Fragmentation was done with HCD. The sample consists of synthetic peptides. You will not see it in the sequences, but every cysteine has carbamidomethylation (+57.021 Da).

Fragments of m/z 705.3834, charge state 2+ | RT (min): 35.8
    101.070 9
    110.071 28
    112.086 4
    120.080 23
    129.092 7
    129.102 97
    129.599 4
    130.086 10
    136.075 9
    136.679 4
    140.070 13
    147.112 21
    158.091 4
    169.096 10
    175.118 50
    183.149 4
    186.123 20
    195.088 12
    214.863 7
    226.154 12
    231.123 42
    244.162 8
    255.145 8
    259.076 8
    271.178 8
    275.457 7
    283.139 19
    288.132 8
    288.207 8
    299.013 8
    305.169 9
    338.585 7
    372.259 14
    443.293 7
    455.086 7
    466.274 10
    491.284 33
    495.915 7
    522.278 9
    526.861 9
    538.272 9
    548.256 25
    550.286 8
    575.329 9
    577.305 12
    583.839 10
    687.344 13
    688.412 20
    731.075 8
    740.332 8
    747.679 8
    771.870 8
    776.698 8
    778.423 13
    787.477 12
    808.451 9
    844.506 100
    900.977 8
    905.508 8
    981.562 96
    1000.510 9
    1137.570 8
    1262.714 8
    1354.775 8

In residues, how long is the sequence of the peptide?
A total of 13 residues.

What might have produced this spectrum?
GADGKHGVLTWLR, probability 0.99

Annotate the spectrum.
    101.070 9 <a2>
    110.071 28 <immonium H>
    112.086 4 <immonium R-NH3>
    120.080 23 <unassigned>
    129.092 7 <unassigned>
    129.102 97 <unassigned>
    129.599 4 <unassigned>
    130.086 10 <unassigned>
    136.075 9 <unassigned>
    136.679 4 <unassigned>
    140.070 13 <unassigned>
    147.112 21 <unassigned>
    158.091 4 <y1-NH3>
    169.096 10 <unassigned>
    175.118 50 <y1>
    183.149 4 <unassigned>
    186.123 20 <internal-GK>
    195.088 12 <internal-HG>
    214.863 7 <unassigned>
    226.154 12 <unassigned>
    231.123 42 <unassigned>
    244.162 8 <unassigned>
    255.145 8 <unassigned>
    259.076 8 <unassigned>
    271.178 8 <y2-NH3>
    275.457 7 <unassigned>
    283.139 19 <unassigned>
    288.132 8 <internal-TW>
    288.207 8 <y2>
    299.013 8 <unassigned>
    305.169 9 <unassigned>
    338.585 7 <unassigned>
    372.259 14 <unassigned>
    443.293 7 <unassigned>
    455.086 7 <unassigned>
    466.274 10 <unassigned>
    491.284 33 <y8(2+)>
    495.915 7 <unassigned>
    522.278 9 <unassigned>
    526.861 9 <unassigned>
    538.272 9 <unassigned>
    548.256 25 <b6-H2O>
    550.286 8 <unassigned>
    575.329 9 <y4>
    577.305 12 <unassigned>
    583.839 10 <y10(2+)>
    687.344 13 <unassigned>
    688.412 20 <y5>
    731.075 8 <unassigned>
    740.332 8 <unassigned>
    747.679 8 <unassigned>
    771.870 8 <unassigned>
    776.698 8 <unassigned>
    778.423 13 <unassigned>
    787.477 12 <y6>
    808.451 9 <unassigned>
    844.506 100 <y7>
    900.977 8 <unassigned>
    905.508 8 <unassigned>
    981.562 96 <y8>
    1000.510 9 <unassigned>
    1137.570 8 <unassigned>
    1262.714 8 <unassigned>
    1354.775 8 <unassigned>